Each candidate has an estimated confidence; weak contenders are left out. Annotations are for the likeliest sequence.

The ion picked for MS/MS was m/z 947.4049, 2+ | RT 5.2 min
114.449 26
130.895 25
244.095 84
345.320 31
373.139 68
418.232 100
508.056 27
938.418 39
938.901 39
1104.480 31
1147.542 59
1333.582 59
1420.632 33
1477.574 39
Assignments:
244.095,b2
373.139,b3
418.232,y4
938.901,precursor-NH3++
1147.542,y11
1420.632,y14
Top candidate: NEETSGEGGEDKNEPSSK
How sure: 90%
Mods: none
Formula: C73H116N22O37
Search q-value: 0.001
Protein's organism: Saccharomyces cerevisiae
Residues whose order the peaks leave open: N1-E2, S5-E7, G8-E14, P15-K18

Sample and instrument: The sample under study is from Saccharomyces cerevisiae. Digest: trypsin. The spectra were recorded with HCD fragmentation.